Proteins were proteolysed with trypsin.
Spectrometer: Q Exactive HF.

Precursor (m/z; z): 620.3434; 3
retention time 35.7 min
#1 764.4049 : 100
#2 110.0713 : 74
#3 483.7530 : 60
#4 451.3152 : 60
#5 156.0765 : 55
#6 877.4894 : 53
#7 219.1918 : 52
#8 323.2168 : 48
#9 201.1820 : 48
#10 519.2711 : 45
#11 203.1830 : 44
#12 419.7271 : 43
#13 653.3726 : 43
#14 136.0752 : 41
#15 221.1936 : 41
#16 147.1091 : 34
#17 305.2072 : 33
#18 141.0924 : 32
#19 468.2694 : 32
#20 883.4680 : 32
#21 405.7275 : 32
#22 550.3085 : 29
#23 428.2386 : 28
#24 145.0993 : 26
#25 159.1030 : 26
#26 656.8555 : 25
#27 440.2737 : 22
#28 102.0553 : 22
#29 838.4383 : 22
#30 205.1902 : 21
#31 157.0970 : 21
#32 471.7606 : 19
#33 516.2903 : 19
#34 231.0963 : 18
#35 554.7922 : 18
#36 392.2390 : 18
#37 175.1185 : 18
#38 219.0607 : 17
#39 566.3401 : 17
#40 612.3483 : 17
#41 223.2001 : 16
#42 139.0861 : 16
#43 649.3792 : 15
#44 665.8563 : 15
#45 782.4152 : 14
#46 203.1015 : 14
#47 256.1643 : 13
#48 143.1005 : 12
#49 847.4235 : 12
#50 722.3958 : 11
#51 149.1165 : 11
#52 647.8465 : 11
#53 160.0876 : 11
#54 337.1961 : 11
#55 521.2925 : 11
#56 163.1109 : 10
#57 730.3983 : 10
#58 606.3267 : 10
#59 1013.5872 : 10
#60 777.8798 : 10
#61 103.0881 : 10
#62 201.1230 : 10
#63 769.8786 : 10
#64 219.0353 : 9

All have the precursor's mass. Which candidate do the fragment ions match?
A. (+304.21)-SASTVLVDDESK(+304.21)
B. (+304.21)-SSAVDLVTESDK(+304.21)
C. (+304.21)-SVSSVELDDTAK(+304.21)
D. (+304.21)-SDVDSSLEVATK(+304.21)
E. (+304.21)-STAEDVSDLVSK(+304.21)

Which one? B, (+304.21)-SSAVDLVTESDK(+304.21). Compare the matched b and y ions: 4 for A, 10 for B, 2 for C, 2 for D and 2 for E.

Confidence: 99%
Interpreted peaks:
102.0553	imm E
392.2390	b1
451.3152	y1
550.3085	b3
566.3401	y2
649.3792	b4
653.3726	y3
764.4049	b5
782.4152	y4
877.4894	b6
883.4680	y5